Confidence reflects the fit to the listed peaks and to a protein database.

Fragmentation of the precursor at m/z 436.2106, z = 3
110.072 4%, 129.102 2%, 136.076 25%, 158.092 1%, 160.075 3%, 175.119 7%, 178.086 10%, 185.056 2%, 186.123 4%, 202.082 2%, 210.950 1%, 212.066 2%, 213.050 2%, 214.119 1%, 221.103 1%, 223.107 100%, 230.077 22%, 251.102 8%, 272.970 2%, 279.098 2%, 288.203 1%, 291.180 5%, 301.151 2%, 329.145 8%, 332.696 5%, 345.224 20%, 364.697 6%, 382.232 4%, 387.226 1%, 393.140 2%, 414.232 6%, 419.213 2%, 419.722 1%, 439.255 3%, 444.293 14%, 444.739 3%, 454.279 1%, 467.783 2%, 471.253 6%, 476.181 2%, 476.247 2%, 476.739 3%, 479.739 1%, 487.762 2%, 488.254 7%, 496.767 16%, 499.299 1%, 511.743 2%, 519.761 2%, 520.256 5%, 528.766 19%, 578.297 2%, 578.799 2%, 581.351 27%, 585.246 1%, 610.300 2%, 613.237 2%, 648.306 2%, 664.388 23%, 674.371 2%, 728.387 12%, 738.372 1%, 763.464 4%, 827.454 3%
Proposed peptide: SYDNVM[Oxidation]HVGLR
P(correct): 0.99
Modified residues: oxidation on M6 | Elemental formula: C55H87N17O18S | Precursor error: -2.8 ppm | Protein match: Mitogen-activated protein kinase kinase kinase 4 (MAP3K4, Q9Y6R4) | Location: 1327-1337 | Taxon: Homo sapiens | Observed mass: 1305.610 Da | Order not shown by the fragments: none
Assigned peaks: 175.119: y1; 288.203: y2; 345.224: y3; 444.293: y4; 581.351: y5; 291.180: y5²⁺; 728.387: y6; 364.697: y6²⁺; 827.454: y7; 414.232: y7²⁺; 471.253: y8²⁺; 528.766: y9²⁺; 610.300: y10²⁺; 251.102: b2; 158.092: y1-NH3; 664.388: y6-CH4SO; 332.696: y6-CH4SO²⁺; 382.232: y7-CH4SO²⁺; 439.255: y8-CH4SO²⁺; 496.767: y9-CH4SO²⁺; 519.761: y9-H2O²⁺; 520.256: y9-NH3²⁺; 578.297: y10-CH4SO²⁺; 223.107: a2; 186.123: int NV-CO; 202.082: int DN-CO; 214.119: int NV; 230.077: int DN; 279.098: int YD; 329.145: int DNV; 393.140: int YDN; 476.181: int DNVM[Oxidation]; 110.072: immonium H; 136.076: immonium Y; 578.799: y10-CH4SO²⁺+i

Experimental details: Sample from Homo sapiens. Digestion protease: trypsin. Fragmentation mode: HCD.